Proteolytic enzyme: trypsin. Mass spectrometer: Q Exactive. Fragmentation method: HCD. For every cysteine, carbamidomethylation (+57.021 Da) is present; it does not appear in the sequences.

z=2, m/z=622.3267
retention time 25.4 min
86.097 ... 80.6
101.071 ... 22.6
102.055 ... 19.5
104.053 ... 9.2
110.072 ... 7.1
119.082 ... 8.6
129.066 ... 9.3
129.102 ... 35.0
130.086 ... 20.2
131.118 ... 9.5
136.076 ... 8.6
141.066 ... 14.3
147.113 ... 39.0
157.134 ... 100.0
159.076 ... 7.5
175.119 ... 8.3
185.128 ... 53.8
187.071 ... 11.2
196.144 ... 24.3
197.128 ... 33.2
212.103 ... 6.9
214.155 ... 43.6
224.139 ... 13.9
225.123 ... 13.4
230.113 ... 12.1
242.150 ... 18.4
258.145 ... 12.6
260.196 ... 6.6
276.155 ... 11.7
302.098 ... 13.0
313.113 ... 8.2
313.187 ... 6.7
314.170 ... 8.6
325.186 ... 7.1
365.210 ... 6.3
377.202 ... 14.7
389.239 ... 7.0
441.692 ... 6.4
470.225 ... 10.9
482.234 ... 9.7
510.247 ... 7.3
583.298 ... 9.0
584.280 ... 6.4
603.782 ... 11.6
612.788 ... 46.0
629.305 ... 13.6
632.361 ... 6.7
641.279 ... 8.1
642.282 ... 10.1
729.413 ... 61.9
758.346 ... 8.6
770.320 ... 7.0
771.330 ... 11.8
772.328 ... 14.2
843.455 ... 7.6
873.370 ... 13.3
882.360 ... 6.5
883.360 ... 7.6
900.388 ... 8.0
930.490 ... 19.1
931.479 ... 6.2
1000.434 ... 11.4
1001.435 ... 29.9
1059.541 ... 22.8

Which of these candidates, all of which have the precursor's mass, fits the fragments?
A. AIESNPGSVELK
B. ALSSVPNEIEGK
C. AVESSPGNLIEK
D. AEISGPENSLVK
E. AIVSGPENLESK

Option A: AIESNPGSVELK.

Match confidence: 90%
Peaks accounted for: 86.10 = L/I immonium; 102.06 = E immonium; 129.10 = y_1-H2O; 130.09 = y_1-NH3; 147.11 = y_1; 157.13 = a_2; 185.13 = b_2; 260.20 = y_2; 314.17 = b_3; 365.21 = y_7²⁺; 389.24 = y_3; 470.23 = internal PGSVE; 632.36 = y_6; 729.41 = y_7; 843.46 = y_8; 930.49 = y_9; 1059.54 = y_10
Probably mixed in: ADDADEFGYSR, 2+, precursor 623.25. Ions: 175.12 = y_1; 187.07 = b_2; 302.10 = b_3; 482.23 = y_4; 629.31 = y_5; 758.35 = y_6; 873.37 = y_7